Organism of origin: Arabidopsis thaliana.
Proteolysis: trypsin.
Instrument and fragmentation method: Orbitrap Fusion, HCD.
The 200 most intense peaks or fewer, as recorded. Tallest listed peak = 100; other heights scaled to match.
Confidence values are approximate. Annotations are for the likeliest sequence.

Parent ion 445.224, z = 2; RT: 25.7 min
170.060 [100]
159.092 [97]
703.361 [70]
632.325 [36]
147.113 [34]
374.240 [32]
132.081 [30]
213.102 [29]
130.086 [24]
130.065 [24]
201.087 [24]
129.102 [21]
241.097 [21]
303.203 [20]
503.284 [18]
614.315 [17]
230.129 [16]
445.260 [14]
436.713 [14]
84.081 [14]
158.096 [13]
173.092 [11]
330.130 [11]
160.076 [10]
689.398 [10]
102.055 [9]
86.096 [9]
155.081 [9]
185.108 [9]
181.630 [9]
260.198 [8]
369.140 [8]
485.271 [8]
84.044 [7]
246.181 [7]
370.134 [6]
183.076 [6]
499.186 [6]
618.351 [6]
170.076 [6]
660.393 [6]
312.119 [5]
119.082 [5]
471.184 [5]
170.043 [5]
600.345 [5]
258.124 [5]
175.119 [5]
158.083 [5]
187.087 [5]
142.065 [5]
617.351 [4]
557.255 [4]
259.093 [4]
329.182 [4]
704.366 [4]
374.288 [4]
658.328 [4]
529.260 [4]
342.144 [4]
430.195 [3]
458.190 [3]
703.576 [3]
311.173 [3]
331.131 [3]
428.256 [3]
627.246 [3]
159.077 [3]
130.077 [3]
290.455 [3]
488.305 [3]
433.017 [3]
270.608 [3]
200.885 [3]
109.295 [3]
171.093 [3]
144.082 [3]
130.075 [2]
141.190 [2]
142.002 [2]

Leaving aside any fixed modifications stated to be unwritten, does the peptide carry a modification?
Negative.

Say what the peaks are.
imm E-H2O (84.044) | imm K-NH3 (84.081) | imm E (102.055) | y1-H2O (129.102) | y1-NH3 (130.086) | y1 (147.113) | imm W (159.092) | internal AE-CO (173.092) | internal AE-H2O (183.076) | internal AE (201.087) | a2 (230.129) | y2 (246.181) | b2 (258.124) | internal EE (259.093) | y3 (303.203) | internal AEE-H2O (312.119) | internal AEE (330.130) | internal AEE iso1 (331.131) | y4 (374.240) | precursor-NH3^2+ (436.713) | y5-H2O (485.271) | y5 (503.284) | y6-H2O (614.315) | y6 (632.325) | y7 (703.361) | y7 iso1 (704.366)

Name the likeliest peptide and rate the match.
WAEEAGVK
P(correct): 0.99

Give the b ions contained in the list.
b2.

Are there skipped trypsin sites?
It has none.

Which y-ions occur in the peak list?
y1, y2, y3, y4, y5, y6 and y7.